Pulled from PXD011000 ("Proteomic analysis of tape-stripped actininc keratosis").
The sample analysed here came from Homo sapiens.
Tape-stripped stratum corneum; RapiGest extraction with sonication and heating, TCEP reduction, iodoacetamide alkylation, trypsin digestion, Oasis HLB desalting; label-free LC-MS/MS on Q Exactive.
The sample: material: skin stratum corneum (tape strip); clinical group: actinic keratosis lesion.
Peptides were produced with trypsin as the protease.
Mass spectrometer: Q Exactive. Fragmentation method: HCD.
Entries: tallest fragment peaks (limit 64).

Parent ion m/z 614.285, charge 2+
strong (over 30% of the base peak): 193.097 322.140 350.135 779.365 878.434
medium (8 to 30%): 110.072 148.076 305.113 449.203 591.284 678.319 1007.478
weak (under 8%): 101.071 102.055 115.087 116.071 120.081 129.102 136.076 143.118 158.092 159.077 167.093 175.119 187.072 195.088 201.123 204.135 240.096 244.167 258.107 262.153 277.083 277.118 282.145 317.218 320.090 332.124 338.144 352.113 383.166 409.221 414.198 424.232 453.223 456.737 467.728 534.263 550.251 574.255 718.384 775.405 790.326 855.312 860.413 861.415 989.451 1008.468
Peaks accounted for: 102.055 immonium E, 136.076 immonium Y, 158.092 y1-NH3, 159.077 GT internal, 175.119 y1, 193.097 a1, 201.123 VT internal, 262.153 y2, 322.140 a2, 332.124 b2-H2O, 350.135 b2, 449.203 b3, 534.263 y6, 550.251 b4, 574.255 y7-NH3, 591.284 y7, 678.319 y8, 779.365 y9, 878.434 y10, 1007.478 y11
Possible sequences:
#1 [+57.0215]-YEVTSGGGGTSR - 80%
Observed mass: 1226.555 Da